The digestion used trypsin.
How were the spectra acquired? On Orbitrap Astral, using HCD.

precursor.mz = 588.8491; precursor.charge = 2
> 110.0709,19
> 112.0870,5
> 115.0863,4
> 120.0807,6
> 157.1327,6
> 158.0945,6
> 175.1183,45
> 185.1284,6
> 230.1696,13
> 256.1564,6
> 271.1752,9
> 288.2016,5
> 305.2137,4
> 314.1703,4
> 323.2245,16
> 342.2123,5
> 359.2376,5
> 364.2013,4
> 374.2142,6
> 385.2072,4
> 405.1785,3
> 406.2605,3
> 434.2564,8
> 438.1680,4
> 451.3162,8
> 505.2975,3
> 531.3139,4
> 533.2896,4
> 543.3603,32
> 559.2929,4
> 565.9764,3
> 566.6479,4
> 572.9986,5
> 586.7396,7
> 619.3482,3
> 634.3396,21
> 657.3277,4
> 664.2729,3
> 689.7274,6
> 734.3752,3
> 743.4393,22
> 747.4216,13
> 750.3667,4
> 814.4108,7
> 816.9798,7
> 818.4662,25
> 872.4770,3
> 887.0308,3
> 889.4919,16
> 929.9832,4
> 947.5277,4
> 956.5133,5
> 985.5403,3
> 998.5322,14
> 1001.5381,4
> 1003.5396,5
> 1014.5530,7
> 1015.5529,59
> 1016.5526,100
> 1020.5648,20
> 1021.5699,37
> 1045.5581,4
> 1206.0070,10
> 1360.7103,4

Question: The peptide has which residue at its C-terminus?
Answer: R (arginine).

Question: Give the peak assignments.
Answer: 175.1183 y1, 543.3603 y5, 818.4662 b5, 743.4393 y7, 634.3396 b3, 889.4919 b6, 747.4216 b4, 271.1752 y2-NH3, 434.2564 b1, 158.0945 y1-NH3, 112.0870 imm R-NH3, 342.2123 y3-NH3, 288.2016 y2, 359.2376 y3, 305.2137 whole tag, 385.2072 AELA internal, 314.1703 AEL internal, 505.2975 b2, 406.2605 a1

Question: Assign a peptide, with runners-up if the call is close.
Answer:
#1 (+304.21)-EAELAALR, 99%

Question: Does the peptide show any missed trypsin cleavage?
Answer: The peptide contains none.